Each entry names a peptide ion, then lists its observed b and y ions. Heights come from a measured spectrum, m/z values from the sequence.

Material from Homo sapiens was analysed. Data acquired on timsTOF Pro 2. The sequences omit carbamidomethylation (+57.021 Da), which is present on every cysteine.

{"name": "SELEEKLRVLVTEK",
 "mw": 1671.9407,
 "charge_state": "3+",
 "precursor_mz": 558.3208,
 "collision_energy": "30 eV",
 "peak_list": {"217.082": [95, "b2"], "330.166": [69, "b3"], "377.203": [57, "y3"], "459.209": [38, "b4"], "588.251": [57, "b5"], "599.346": [26, "b10++"], "607.877": [92, "y10++"], "648.880": [100, "b11++"], "672.398": [72, "y11++"], "699.404": [58, "b12++"], "716.346": [46, "b6"], "728.940": [62, "y12++"], "829.430": [16, "b7"], "1197.684": [18, "b10"]}}

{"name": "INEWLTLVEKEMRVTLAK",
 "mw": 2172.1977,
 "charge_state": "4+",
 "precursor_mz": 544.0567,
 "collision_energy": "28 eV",
 "peak_list": {"474.271": [53, "y8++"], "538.318": [100, "y9++"], "652.374": [56, "y11++"], "708.916": [68, "y12++"], "759.440": [34, "y13++"], "815.982": [47, "y14++"], "818.492": [27, "y7"], "909.021": [30, "y15++"], "973.543": [62, "y16++"], "1303.740": [34, "y11"]}}

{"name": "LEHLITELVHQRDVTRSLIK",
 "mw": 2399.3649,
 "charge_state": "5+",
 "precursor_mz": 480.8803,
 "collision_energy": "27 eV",
 "peak_list": {"380.193": [41, "b3"], "493.277": [39, "b4"], "606.361": [50, "b5"], "608.362": [77, "y10++"], "676.891": [81, "y11++"], "707.409": [95, "b6"], "726.426": [7, "y12++"], "782.968": [99, "y13++"], "847.489": [100, "y14++"], "898.013": [70, "y15++"], "931.557": [30, "y8"]}}

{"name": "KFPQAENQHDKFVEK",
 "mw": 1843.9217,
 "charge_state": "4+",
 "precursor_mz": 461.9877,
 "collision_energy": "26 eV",
 "peak_list": {"375.224": [97, "y3"], "501.282": [42, "b4"], "572.319": [51, "b5"], "572.791": [53, "y9++"], "637.312": [100, "y10++"], "650.387": [38, "y5"], "672.831": [82, "y11++"], "701.362": [49, "b6"], "765.414": [57, "y6"], "902.473": [41, "y7"]}}

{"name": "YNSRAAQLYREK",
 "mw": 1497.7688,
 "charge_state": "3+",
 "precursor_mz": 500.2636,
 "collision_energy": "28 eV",
 "peak_list": {"278.114": [33, "b2"], "418.735": [94, "y6++"], "432.257": [32, "y3"], "452.735": [85, "b8++"], "592.284": [42, "b5"], "595.320": [48, "y4"], "611.339": [100, "y10++"], "612.318": [77, "b10++"], "663.321": [46, "b6"], "668.360": [69, "y11++"], "708.404": [55, "y5"], "791.379": [57, "b7"], "836.462": [60, "y6"], "904.464": [51, "b8"], "978.537": [56, "y8"]}}

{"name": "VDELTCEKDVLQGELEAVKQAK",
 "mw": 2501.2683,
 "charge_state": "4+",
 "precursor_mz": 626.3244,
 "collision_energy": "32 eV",
 "peak_list": {"536.803": [52, "y10++"], "573.372": [33, "y5"], "600.833": [100, "y11++"], "644.409": [46, "y6"], "764.422": [33, "y14++"], "773.452": [32, "y7"], "886.536": [31, "y8"], "892.991": [40, "y16++"], "975.445": [29, "b8"], "1023.530": [24, "y18++"], "1072.600": [33, "y10"], "1090.472": [23, "b9"], "1189.541": [22, "b10"], "1313.742": [4, "y12"]}}

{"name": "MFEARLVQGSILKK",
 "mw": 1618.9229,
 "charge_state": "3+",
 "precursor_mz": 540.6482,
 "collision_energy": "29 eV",
 "peak_list": {"275.208": [7, "y2"], "279.116": [7, "b2"], "294.708": [2, "y5++"], "318.152": [4, "b5++"], "323.218": [4, "y6++"], "374.694": [3, "b6++"], "387.248": [2, "y7++"], "388.292": [9, "y3"], "408.159": [3, "b3"], "424.228": [5, "b7++"], "436.782": [2, "y8++"], "479.196": [1, "b4"], "488.258": [2, "b8++"], "493.324": [2, "y9++"], "501.376": [3, "y4"], "516.768": [2, "b9++"], "560.284": [2, "b10++"], "571.374": [7, "y10++"], "588.408": [3, "y5"], "606.893": [32, "y11++"], "635.297": [4, "b5"], "645.429": [13, "y6"], "671.414": [100, "y12++"], "673.368": [1, "b12++"], "737.416": [1, "b13++"], "744.948": [81, "y13++"], "748.381": [9, "b6"], "773.488": [8, "y7"], "847.449": [5, "b7"], "872.556": [2, "y8"], "975.508": [2, "b8"], "985.640": [2, "y9"], "1032.530": [1, "b9"], "1119.562": [1, "b10"], "1212.779": [1, "y11"], "1232.646": [2, "b11"], "1345.730": [2, "b12"]}}

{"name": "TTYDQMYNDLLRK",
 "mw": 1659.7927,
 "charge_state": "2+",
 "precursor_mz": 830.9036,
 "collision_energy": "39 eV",
 "peak_list": {"303.214": [100, "y2"], "366.166": [62, "b3"], "416.298": [42, "y3"], "481.193": [62, "b4"], "529.382": [77, "y4"], "644.409": [38, "y5"], "758.452": [68, "y6"], "903.355": [22, "b7"], "921.515": [43, "y7"], "1052.556": [43, "y8"], "1180.614": [5, "y9"], "1295.641": [52, "y10"], "1358.593": [22, "b11"], "1458.705": [48, "y11"]}}

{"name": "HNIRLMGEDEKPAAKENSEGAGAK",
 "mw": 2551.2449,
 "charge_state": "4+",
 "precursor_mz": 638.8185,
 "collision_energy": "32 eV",
 "peak_list": {"275.171": [53, "y3"], "317.693": [56, "b5++"], "495.746": [67, "y10++"], "521.294": [36, "b4"], "531.265": [73, "y11++"], "533.759": [7, "b9++"], "566.783": [80, "y12++"], "598.280": [100, "b10++"], "615.310": [17, "y13++"], "619.305": [43, "y7"], "662.327": [70, "b11++"], "679.357": [80, "y14++"], "733.348": [48, "y8"], "743.878": [68, "y15++"], "746.372": [60, "b13++"], "765.419": [53, "b6"], "781.891": [69, "b14++"], "801.392": [31, "y16++"], "822.440": [63, "b7"], "845.938": [72, "b15++"], "862.390": [60, "y9"], "951.483": [56, "b8"], "990.485": [52, "y10"], "1061.522": [57, "y11"], "1066.510": [28, "b9"], "1132.559": [7, "y12"], "1195.552": [28, "b10"], "1229.612": [61, "y13"]}}

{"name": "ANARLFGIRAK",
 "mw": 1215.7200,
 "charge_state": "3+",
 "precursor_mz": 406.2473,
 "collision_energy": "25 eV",
 "peak_list": {"337.193": [32, "b6++"], "413.226": [41, "b4"], "480.809": [40, "y8++"], "487.335": [44, "y4"], "500.296": [21, "b9++"], "516.327": [93, "y9++"], "526.310": [42, "b5"], "535.815": [23, "b10++"], "544.357": [78, "y5"], "573.349": [100, "y10++"], "691.425": [35, "y6"], "730.399": [19, "b7"], "804.509": [62, "y7"]}}

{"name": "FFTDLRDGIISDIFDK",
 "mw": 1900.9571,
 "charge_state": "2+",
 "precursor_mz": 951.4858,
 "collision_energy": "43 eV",
 "peak_list": {"262.140": [25, "y2"], "396.192": [68, "b3"], "409.208": [42, "y3"], "522.292": [54, "y4"], "624.303": [100, "b5"], "637.319": [51, "y5"], "724.351": [44, "y6"], "780.404": [64, "b6"], "837.435": [94, "y7"], "895.431": [28, "b7"], "1007.541": [44, "y9"], "1065.536": [30, "b9"], "1122.568": [40, "y10"], "1178.620": [44, "b10"], "1380.679": [48, "b12"], "1391.753": [6, "y12"], "1493.763": [19, "b13"], "1640.832": [37, "b14"]}}

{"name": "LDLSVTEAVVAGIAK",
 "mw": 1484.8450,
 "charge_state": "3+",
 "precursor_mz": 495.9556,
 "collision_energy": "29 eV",
 "peak_list": {"331.234": [15, "y3"], "388.255": [63, "y4"], "459.293": [100, "y5"], "558.361": [15, "y6"], "629.350": [83, "b6"], "657.429": [45, "y7"], "728.466": [48, "y8"], "829.430": [32, "b8"], "857.509": [52, "y9"], "928.499": [59, "b9"], "958.557": [7, "y10"]}}